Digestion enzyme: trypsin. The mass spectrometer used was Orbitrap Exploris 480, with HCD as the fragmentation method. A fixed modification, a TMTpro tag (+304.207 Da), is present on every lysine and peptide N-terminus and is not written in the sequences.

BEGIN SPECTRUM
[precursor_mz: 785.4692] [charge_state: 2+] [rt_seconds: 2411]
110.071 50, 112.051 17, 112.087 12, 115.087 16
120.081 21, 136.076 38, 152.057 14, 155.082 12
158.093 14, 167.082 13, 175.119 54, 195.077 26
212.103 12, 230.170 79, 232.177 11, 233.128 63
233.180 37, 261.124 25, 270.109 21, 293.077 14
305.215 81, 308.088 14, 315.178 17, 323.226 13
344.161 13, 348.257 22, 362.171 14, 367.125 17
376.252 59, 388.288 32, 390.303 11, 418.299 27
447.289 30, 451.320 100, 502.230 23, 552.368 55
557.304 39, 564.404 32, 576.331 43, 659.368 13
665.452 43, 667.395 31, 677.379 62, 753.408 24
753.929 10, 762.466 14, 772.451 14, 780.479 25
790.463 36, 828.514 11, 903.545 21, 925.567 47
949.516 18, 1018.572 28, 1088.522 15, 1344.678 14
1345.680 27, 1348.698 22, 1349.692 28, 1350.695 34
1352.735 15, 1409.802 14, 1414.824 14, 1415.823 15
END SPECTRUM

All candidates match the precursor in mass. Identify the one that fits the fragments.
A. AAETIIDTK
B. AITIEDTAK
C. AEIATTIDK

A, sequence AAETIIDTK.

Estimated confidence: 0.99
Fragment matches: whole tag at 305.215, a1 at 348.257, b1 at 376.252, b2 at 447.289, y1 at 451.320, y2 at 552.368, b3 at 576.331, b4-H2O at 659.368, y3 at 667.395, b4 at 677.379, y4-H2O at 762.466, b5-H2O at 772.451, y4 at 780.479, b5 at 790.463, b6 at 903.545, b7 at 1018.572